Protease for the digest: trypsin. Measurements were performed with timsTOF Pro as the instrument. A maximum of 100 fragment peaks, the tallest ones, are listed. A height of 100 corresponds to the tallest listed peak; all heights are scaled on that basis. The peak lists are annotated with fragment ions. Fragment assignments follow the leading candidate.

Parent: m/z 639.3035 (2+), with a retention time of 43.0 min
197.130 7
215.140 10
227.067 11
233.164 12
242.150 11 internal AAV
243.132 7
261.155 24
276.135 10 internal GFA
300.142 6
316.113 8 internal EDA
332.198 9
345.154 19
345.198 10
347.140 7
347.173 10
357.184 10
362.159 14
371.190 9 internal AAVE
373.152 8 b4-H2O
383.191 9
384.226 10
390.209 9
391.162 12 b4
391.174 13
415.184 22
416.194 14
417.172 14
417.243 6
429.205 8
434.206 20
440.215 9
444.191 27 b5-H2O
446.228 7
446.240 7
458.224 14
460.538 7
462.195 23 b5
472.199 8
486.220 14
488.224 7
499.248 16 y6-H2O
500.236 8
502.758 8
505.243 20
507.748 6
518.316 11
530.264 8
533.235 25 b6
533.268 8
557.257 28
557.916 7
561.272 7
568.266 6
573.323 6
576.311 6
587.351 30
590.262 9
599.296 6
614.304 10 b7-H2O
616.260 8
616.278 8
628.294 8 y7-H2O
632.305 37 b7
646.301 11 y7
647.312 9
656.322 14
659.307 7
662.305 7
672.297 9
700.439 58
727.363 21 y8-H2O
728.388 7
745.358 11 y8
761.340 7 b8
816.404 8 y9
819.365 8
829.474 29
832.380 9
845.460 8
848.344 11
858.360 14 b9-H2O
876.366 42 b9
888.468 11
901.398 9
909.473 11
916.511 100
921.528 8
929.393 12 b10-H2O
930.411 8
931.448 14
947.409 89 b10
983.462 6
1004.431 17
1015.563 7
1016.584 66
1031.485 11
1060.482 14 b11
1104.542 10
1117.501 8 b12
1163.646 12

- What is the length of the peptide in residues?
  Residues: 14.

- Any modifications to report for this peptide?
  Modifications to report: none.

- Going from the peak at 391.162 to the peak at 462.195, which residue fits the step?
  Taking the difference yields 71.033, in agreement with alanine (A), residue mass 71.037.

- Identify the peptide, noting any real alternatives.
  ADGFAAVEDAIGAA
Assignment confidence: 0.99
Competing matches: none found

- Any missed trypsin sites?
  No missed sites.

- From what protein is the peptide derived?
  Dihydroorotate dehydrogenase (quinone) (CCNA_00562, A0A0H3C744), residues 339 to 352.